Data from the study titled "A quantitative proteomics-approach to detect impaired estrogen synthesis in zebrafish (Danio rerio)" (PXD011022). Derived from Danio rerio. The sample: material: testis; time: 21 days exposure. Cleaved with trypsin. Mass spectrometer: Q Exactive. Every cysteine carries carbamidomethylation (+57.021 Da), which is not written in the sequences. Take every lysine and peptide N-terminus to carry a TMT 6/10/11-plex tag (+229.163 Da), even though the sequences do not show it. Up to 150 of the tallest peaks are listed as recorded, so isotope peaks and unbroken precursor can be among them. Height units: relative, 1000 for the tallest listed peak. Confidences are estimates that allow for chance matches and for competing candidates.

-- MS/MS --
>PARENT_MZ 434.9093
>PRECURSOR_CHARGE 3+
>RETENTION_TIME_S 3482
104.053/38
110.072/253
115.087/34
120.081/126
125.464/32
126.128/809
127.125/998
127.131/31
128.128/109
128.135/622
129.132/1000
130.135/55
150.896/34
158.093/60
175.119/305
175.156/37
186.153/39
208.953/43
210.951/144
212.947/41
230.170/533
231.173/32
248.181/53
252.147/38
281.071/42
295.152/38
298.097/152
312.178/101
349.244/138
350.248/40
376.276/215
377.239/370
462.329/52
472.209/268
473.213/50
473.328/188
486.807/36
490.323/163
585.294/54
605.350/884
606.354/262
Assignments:
y1	175.12
y2	312.18
y3	472.21
y4	585.29
b1	377.24
b2	490.32
b3	605.35
y1-NH3	158.09
y2-NH3	295.15
a1	349.24
a2	462.33
int CH	298.10
Imm-H	110.07
Imm-F	120.08
whole tag	230.17
tag reporter	126.13
tag reporter	127.13
tag reporter	127.13
tag reporter	128.13
tag reporter	128.14
tag reporter	129.13
tag reporter	130.14
whole tag 13C	231.17
a1 13C	350.25
y3 13C	473.21
b3 13C	606.35
Potential peptides: {"FIDILCHR": 0.99}
Modifications: only the fixed ones
Molecular formula: C56[13C]4H96N15[15N]O14S
Cleavages seen: 7 of 7
Measured neutral mass: 1301.706 Da
Residues the ladder does not order: none